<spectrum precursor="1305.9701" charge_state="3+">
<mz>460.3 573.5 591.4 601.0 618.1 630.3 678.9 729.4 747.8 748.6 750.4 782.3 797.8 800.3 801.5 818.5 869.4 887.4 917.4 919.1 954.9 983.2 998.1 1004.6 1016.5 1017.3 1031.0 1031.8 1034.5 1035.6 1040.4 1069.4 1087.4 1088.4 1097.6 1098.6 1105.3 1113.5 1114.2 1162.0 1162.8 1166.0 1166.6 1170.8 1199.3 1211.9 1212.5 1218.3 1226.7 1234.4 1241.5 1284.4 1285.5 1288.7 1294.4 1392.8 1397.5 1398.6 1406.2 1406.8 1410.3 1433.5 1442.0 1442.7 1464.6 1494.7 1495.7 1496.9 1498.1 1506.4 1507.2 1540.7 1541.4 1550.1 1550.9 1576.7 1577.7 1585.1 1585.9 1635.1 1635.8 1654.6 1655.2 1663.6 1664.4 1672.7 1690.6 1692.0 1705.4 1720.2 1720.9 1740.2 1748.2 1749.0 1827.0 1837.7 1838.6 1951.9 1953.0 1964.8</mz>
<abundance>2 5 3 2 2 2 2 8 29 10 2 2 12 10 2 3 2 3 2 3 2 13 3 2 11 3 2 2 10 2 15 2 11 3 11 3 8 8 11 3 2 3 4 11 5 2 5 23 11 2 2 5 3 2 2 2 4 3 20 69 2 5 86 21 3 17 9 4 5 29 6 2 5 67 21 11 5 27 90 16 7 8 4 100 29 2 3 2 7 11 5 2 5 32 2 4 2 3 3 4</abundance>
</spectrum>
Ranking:
1) TYGVGIGVASEAPFDIIFNGANEVPYHPSYAGNPTYK | 99%
Modifications: none
Molecular formula: C181H259N43O55
Error: +2.4 ppm
Bond coverage: 17 of 36
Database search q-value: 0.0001
Neutral mass: 3914.888 Da
Order taken from the database: T1-G5, P13-F14, F18-N19, G20-A21, N22-E23, P25-H27, P28-Y30, A31-K37
Explained peaks:
750.4,y(7)
1494.7,y(13)
747.8,y(13) 2+
797.8,y(14) 2+
919.1,y(16) 2+
1964.8,y(18)
983.2,y(18) 2+
1113.5,y(20) 2+
1226.7,y(22) 2+
1284.4,y(23) 2+
1406.2,y(25) 2+
1442.0,y(26) 2+
1506.4,y(27) 2+
1550.1,y(28) 2+
1585.1,y(29) 2+
1635.1,y(30) 2+
1663.6,y(31) 2+
1720.2,y(32) 2+
591.4,b(6)
818.5,b(9)
1034.5,b(11)
1464.6,b(15)
1951.9,b(19)
1410.3,b(27) 2+
460.3,b(5)-H2O
729.4,b(8)-H2O
800.3,b(9)-H2O
887.4,b(10)-H2O
1016.5,b(11)-H2O
1040.4,y(19) 2+ or b(21) 2+
1097.6,y(10) or b(22) 2+
801.5,b(9)-H2O 13C
1017.3,b(11)-H2O 13C
1035.6,b(11) 13C
1495.7,y(13) 13C
1953.0,b(19) 13C

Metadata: The study's record names Bathymodiolus thermophilus and Bathymodiolus azoricus. Conditions of this sample: material: gill tissue. Digestion of the proteins employed trypsin. Expect fragment mass errors of up to 0.5 m/z.